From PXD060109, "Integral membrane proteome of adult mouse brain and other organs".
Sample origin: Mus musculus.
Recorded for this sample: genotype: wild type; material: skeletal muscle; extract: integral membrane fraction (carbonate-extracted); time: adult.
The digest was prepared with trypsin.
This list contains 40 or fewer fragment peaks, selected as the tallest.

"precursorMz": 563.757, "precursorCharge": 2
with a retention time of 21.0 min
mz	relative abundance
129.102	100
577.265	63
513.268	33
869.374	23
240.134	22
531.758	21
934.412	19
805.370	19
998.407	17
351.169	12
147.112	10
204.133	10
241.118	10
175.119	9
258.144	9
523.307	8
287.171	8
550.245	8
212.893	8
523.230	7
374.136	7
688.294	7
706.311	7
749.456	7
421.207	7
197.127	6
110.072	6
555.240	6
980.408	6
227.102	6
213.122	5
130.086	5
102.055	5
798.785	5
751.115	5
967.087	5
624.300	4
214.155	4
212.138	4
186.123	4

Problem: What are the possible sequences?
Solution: KEYEPEM[Oxidation]GK
Probability correct: 98%

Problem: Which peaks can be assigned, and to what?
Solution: {"102.055": "imm. E", "129.102": "y1-18", "130.086": "y1-17", "147.112": "y1", "186.123": "y2-18", "204.133": "y2", "227.102": "EP internal", "240.134": "b2-18", "241.118": "b2-17", "258.144": "b2", "287.171": "y3-64", "351.169": "y3", "374.136": "PEM[Oxidation] internal", "421.207": "b3", "513.268": "y5-64", "531.758": "prec-64^2", "550.245": "b4", "555.240": "prec-17^2", "577.265": "y5", "688.294": "y6-18", "706.311": "y6", "805.370": "y7-64", "869.374": "y7", "934.412": "y8-64", "980.408": "b8", "998.407": "y8"}

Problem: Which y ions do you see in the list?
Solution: y1, y2, y3, y5, y6, y7 and y8.

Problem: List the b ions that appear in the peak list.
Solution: b2, b3, b4 and b8.